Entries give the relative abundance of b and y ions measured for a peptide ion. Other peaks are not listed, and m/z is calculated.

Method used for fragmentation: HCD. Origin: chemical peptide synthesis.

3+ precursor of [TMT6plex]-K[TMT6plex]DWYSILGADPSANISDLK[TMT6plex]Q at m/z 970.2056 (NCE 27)
351.731,87 <b2^2+>
504.334,43 <y2>
569.818,87 <b5^2+>
617.418,43 <y3>
626.361,174 <b6^2+>
651.367,174 <y10^2+>
682.903,261 <b7^2+>
711.413,87 <b8^2+>
732.445,43 <y4>
746.932,217 <b9^2+>
804.445,999 <b10^2+>
819.477,174 <y5>
896.488,87 <b12^2+>
989.028,87 <b14^2+>
1045.570,87 <b15^2+>
1046.604,130 <y7>
1301.726,304 <y10>
1364.798,43 <b7>

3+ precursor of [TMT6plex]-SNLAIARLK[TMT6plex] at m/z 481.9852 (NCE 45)
317.202,180 <b1>
323.234,20 <y3^2+>
358.753,40 <y4^2+>
376.276,549 <y1>
415.295,40 <y5^2+>
431.245,999 <b2>
450.813,50 <y6^2+>
478.298,70 <b7^2+>
489.360,420 <y2>
507.355,30 <y7^2+>
544.329,979 <b3>
564.377,30 <y8^2+>
615.366,879 <b4>
716.498,40 <y4>
728.450,180 <b5>
799.488,100 <b6>
829.582,40 <y5>
900.619,70 <y6>
1013.703,20 <y7>

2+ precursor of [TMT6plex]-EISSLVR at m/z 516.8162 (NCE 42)
175.119,999 <y1>
274.187,60 <y2>
359.213,330 <b1>
387.271,40 <y3>
472.297,180 <b2>
474.303,60 <y4>
559.329,220 <b3>
561.336,140 <y5>
646.361,809 <b4>
674.420,270 <y6>
759.445,350 <b5>
858.513,130 <b6>

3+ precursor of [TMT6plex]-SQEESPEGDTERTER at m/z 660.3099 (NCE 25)
175.119,350 <y1>
281.159,290 <y4^2+>
304.162,20 <y2>
317.202,40 <b1>
345.680,20 <y5^2+>
396.204,999 <y6^2+>
405.209,20 <y3>
445.261,30 <b2>
453.717,40 <y7^2+>
482.228,500 <y8^2+>
574.303,130 <b3>
595.276,70 <y10^2+>
638.792,619 <y11^2+>
703.346,440 <b4>
767.834,30 <y13^2+>
787.860,30 <b12^2+>
790.378,220 <b5>
791.401,70 <y6>
831.864,70 <y14^2+>
838.384,30 <b13^2+>
902.905,609 <b14^2+>
1016.473,240 <b7>
1188.522,330 <b9>
1189.544,150 <y10>
1418.612,70 <b11>

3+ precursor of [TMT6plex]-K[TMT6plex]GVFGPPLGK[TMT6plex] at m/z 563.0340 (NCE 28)
294.218,40 <b1^2+>
322.221,90 <y4^2+>
322.728,60 <b2^2+>
370.747,859 <y5^2+>
372.263,539 <b3^2+>
376.276,50 <y1>
399.258,40 <y6^2+>
433.297,180 <y2>
445.797,549 <b4^2+>
472.792,40 <y7^2+>
474.308,999 <b5^2+>
522.834,360 <b6^2+>
546.381,50 <y3>
627.902,120 <b8^2+>
643.434,280 <y4>
644.450,80 <b2>
656.413,30 <b9^2+>
740.487,120 <y5>
797.508,100 <y6>
890.586,50 <b4>
944.577,60 <y7>
947.608,110 <b5>

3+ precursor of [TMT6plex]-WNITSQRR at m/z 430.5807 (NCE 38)
166.114,20 <y2^2+>
175.119,579 <y1>
230.143,30 <y3^2+>
273.659,60 <y4^2+>
324.183,70 <y5^2+>
331.220,20 <y2>
380.725,40 <y6^2+>
416.250,300 <b1>
437.746,120 <y7^2+>
459.279,30 <y3>
530.292,999 <b2>
546.311,80 <y4>
558.312,80 <b7^2+>
643.377,110 <b3>
647.358,60 <y5>
744.424,40 <b4>
760.442,10 <y6>
874.485,10 <y7>
959.515,10 <b6>

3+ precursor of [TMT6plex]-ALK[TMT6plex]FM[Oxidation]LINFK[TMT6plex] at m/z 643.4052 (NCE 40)
301.207,589 <b1>
376.276,919 <y1>
386.278,470 <b3^2+>
414.291,350 <b2>
459.812,669 <b4^2+>
523.344,539 <y2>
533.330,420 <b5^2+>
589.872,130 <b6^2+>
637.387,999 <y3>
703.436,70 <b8^2+>
750.471,519 <y4>
771.549,140 <b3>
863.555,310 <y5>
918.618,110 <b4>
1552.933,150 <b9>

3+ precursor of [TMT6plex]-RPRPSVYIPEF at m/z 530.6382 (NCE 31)
166.086,230 <y1>
295.129,10 <y2>
386.271,20 <b1>
392.182,150 <y3>
461.793,40 <b6^2+>
543.325,669 <b7^2+>
599.867,999 <b8^2+>
648.393,30 <b9^2+>
712.914,699 <b10^2+>
1085.642,30 <b7>

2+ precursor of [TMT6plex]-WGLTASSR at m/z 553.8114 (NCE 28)
175.119,999 <y1>
262.151,130 <y2>
416.250,729 <b1>
420.220,140 <y4>
473.271,230 <b2>
521.268,250 <y5>
586.355,420 <b3>
687.403,450 <b4>
691.373,979 <y7>
758.440,619 <b5>
845.472,450 <b6>
932.504,460 <b7>

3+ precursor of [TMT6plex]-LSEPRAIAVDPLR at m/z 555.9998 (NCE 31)
175.119,140 <y1>
288.203,20 <y2>
343.254,20 <b1>
385.256,749 <y3>
406.745,30 <b5^2+>
430.286,20 <b2>
534.324,30 <b8^2+>
554.335,689 <y10^2+>
559.329,440 <b3>
583.858,20 <b9^2+>
599.351,10 <y5>
641.372,999 <b10^2+>
670.388,20 <y6>
689.898,30 <b11^2+>
746.440,50 <b12^2+>
854.509,20 <y8>

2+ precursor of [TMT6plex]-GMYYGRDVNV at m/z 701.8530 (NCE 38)
118.086,60 <y1>
232.129,200 <y2>
287.192,300 <b1>
418.232,400 <b2>
479.244,240 <b6^2+>
536.758,999 <b7^2+>
581.295,719 <b3>
586.292,140 <b8^2+>
602.326,50 <y5>
643.313,410 <b9^2+>
659.347,100 <y6>
744.359,509 <b4>
801.380,250 <b5>
822.410,140 <y7>
985.474,160 <y8>
1116.514,90 <y9>

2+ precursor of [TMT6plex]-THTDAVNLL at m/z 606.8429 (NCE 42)
132.102,10 <y1>
245.186,30 <y2>
331.218,50 <b1>
342.679,999 <b4^2+>
378.198,579 <b5^2+>
427.732,40 <b6^2+>
468.277,110 <b2>
484.754,30 <b7^2+>
569.324,30 <b3>
684.351,250 <b4>
755.389,190 <b5>
854.457,40 <b6>
968.500,40 <b7>

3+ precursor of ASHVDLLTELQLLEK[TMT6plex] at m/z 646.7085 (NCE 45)
296.135,500 <b3>
376.276,849 <y1>
395.204,220 <b4>
430.276,60 <y5^2+>
505.318,999 <y2>
510.231,559 <b5>
618.402,519 <y3>
623.315,579 <b6>
731.486,180 <y4>
736.399,190 <b7>
966.489,70 <b9>

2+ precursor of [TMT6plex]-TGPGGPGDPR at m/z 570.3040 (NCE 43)
175.119,210 <y1>
272.172,999 <y2>
331.218,50 <b1>
388.239,60 <b2>
542.314,30 <b4>
599.335,40 <b5>
753.409,10 <b7>
868.436,150 <b8>